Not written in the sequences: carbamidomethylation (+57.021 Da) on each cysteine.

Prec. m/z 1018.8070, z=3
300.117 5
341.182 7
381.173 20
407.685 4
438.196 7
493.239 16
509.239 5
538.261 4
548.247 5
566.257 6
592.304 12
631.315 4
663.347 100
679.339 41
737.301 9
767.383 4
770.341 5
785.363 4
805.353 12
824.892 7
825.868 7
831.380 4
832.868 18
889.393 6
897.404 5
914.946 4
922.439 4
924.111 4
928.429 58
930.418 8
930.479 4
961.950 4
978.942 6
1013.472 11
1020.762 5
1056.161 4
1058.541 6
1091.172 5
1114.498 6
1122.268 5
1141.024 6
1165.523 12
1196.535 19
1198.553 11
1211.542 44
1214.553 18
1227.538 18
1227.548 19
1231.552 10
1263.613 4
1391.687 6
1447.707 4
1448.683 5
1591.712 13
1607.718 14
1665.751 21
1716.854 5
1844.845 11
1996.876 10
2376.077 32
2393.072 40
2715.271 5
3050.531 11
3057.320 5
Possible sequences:
#1 GLP(+15.99)GPPGAP(+15.99)GPQGFQGPP(+15.99)GEPGEPGGSGPM(+15.99)GPR (0.30)
#2 none of these (0.70)
Precursor neutral mass: 3053.399 Da
Assigned peaks:
300.117 5 internal P(+15.99)GE
341.182 7 b4
381.173 20 ?
407.685 4 y9-NH3++
438.196 7 internal PGEPG
493.239 16 internal P(+15.99)GPPGA
509.239 5 ?
538.261 4 ?
548.247 5 ?
566.257 6 ?
592.304 12 b7
631.315 4 ?
663.347 100 b8
679.339 41 ?
737.301 9 ?
767.383 4 y9-CH4SO
770.341 5 ?
785.363 4 ?
805.353 12 ?
824.892 7 ?
825.868 7 ?
831.380 4 y9
832.868 18 y18++
889.393 6 ?
897.404 5 ?
914.946 4 ?
922.439 4 ?
924.111 4 ?
928.429 58 y10
930.418 8 ?
930.479 4 b11
961.950 4 ?
978.942 6 ?
1013.472 11 ?
1020.762 5 ?
1056.161 4 ?
1058.541 6 b12
1091.172 5 ?
1114.498 6 y12
1122.268 5 ?
1141.024 6 ?
1165.523 12 ?
1196.535 19 y25++
1198.553 11 ?
1211.542 44 y13
1214.553 18 ?
1227.538 18 ?
1227.548 19 ?
1231.552 10 ?
1263.613 4 ?
1391.687 6 ?
1447.707 4 b16
1448.683 5 ?
1591.712 13 ?
1607.718 14 y17
1665.751 21 ?
1716.854 5 ?
1844.845 11 ?
1996.876 10 y21
2376.077 32 ?
2393.072 40 ?
2715.271 5 ?
3050.531 11 ?
3057.320 5 ?

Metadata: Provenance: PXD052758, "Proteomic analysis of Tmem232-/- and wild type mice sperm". The biological source of the sample is Mus musculus. Conditions of this sample: material: sperm from caudal epididymis; time: 8 weeks old; multiplexed genotypes: Tmem232 knockout and wild type. Peptides were produced with trypsin as the protease. Run on timsTOF Pro. Fragments with a clear isotope pattern were recalculated as singly charged ions.